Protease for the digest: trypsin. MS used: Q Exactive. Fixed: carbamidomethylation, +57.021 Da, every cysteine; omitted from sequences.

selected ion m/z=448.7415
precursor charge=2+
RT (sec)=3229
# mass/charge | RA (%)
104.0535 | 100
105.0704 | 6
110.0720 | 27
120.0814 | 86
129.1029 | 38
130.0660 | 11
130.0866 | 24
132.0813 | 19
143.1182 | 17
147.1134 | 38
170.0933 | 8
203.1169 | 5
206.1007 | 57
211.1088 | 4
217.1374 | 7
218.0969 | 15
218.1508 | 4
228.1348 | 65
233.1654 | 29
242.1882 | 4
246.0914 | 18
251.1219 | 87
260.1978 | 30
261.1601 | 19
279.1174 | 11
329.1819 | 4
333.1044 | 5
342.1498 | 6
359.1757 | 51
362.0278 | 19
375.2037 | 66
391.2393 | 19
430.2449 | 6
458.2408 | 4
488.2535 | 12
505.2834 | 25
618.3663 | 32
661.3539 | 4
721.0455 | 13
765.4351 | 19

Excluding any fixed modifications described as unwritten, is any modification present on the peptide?
No, none.

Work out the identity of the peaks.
{"y1 +K": 147.1134, "y2 +L": 260.1978, "y3 +M": 391.2393, "y4 +N": 505.2834, "y5 +I": 618.3663, "y6 +F": 765.4351, "b2 +MF": 279.1174, "y1-H2O": 129.1029, "y1-NH3": 130.0866, "y2-H2O": 242.1882, "y4-NH3": 488.2535, "a2": 251.1219, "internal NM-CO": 218.0969, "internal IN": 228.1348, "internal FI-CO": 233.1654, "internal NM": 246.0914, "internal FI": 261.1601, "internal INM": 359.1757, "internal FIN": 375.2037, "imm(M)": 104.0535, "imm(F)": 120.0814}

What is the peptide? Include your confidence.
MFINMLK
Conf.: 0.99

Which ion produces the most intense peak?
m/z 104.0535 is imm(M): the immonium ion of methionine.

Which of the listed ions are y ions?
y1, y2, y3, y4, y5 and y6.